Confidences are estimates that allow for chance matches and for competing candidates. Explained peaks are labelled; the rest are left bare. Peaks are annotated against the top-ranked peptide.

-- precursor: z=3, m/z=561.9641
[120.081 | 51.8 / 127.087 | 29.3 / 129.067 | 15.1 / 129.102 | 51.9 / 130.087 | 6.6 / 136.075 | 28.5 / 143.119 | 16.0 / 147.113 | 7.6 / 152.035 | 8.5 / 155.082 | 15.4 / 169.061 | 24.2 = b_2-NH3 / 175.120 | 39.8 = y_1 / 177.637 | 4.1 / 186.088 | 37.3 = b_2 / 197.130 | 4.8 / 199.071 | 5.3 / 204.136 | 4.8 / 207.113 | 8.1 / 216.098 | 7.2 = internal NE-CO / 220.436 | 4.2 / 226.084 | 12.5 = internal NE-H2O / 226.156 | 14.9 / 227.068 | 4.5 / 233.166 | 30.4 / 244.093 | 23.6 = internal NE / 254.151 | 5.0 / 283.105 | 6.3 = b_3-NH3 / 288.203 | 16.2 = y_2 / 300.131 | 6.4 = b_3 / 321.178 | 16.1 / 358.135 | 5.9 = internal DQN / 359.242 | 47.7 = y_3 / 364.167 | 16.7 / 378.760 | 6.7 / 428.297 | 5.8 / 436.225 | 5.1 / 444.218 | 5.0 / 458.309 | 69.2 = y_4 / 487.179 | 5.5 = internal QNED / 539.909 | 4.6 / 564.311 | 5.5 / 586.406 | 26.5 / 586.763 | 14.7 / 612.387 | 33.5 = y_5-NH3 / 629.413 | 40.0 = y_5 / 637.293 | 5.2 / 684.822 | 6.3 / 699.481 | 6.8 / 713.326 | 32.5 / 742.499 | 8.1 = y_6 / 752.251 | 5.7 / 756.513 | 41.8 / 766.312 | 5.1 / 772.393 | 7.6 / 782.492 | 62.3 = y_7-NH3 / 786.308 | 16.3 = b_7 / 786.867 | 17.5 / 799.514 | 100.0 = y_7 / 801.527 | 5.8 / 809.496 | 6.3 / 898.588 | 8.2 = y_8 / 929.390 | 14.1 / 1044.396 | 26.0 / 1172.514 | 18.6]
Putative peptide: GQNEDQNVGIK(carb)VALR (confidence 90%)
Modified residues: carbamylation on K11 | Explained intensity: 48%

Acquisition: The sample was digested using trypsin. These are HCD spectra acquired on Q Exactive.